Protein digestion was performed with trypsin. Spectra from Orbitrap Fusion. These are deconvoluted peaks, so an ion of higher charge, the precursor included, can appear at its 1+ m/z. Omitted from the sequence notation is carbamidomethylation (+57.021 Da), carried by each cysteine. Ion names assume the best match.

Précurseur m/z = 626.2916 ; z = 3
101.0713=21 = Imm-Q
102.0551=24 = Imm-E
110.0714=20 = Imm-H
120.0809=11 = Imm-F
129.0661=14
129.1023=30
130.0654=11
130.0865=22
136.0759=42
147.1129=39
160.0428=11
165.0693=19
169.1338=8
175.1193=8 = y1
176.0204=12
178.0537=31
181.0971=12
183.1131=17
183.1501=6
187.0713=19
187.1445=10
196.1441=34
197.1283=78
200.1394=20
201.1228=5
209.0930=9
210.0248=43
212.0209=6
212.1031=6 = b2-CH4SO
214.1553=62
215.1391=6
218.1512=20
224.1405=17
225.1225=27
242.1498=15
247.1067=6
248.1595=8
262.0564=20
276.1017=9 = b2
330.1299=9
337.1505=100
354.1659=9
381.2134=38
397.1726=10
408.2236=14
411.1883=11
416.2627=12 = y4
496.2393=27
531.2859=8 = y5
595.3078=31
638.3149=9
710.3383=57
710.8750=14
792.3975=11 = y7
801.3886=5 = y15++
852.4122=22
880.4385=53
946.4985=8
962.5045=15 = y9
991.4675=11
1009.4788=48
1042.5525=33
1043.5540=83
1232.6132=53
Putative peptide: M(ox)QNETASHGINFDALGR 0.90
Theoretical neutral mass: 1875.8534 Da | Explained intensity: 10% | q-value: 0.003